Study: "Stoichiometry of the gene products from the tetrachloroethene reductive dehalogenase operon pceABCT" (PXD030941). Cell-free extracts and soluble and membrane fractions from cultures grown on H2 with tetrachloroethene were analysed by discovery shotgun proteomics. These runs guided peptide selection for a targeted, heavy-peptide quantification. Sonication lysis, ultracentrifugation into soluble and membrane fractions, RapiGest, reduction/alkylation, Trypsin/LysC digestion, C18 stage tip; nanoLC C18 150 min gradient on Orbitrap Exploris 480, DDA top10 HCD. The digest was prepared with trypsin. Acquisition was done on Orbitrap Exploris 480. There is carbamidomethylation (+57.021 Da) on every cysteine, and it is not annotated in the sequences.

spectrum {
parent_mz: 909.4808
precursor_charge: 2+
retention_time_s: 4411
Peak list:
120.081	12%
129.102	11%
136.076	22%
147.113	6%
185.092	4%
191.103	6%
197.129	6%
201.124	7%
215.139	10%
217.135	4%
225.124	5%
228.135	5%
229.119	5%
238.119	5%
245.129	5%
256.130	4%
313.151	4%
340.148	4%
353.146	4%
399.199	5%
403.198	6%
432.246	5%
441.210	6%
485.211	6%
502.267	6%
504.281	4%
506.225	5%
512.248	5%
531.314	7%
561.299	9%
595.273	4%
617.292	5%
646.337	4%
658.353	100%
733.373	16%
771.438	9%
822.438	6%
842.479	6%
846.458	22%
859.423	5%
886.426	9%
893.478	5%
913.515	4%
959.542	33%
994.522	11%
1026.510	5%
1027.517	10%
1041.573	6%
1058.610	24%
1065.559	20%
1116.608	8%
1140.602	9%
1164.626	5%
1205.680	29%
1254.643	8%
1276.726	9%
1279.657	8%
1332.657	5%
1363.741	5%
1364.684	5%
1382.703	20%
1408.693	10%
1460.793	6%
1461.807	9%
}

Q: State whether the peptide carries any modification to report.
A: The answer is no.

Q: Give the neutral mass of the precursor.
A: In daltons, 1816.947, from (m/z − 1.00728) × 2.

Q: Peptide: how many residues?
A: Length: 17 residues.

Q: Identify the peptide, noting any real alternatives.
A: EIDPSAFVIISDVGEVK
Estimated probability: 99%
Not ruled out: none found

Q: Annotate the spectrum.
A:
m/z 120.081: imm(F)
m/z 129.102: y1-H2O
m/z 147.113: y1
m/z 215.139: a2
m/z 225.124: b2-H2O
m/z 238.119: int. PSA-H2O
m/z 256.130: int. PSA
m/z 340.148: b3-H2O
m/z 403.198: int. PSAF
m/z 432.246: y4
m/z 502.267: int. PSAFV
m/z 531.314: y5
m/z 595.273: b6-H2O
m/z 646.337: y6
m/z 733.373: y7
m/z 846.458: y8
m/z 859.423: b8
m/z 959.542: y9
m/z 1058.610: y10
m/z 1205.680: y11
m/z 1276.726: y12
m/z 1363.741: y13
m/z 1460.793: y14
m/z 1461.807: y14 13C

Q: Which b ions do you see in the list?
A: b8.

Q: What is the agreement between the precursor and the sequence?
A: Referenced to the computed m/z of 909.4802, the error is +0.7 ppm.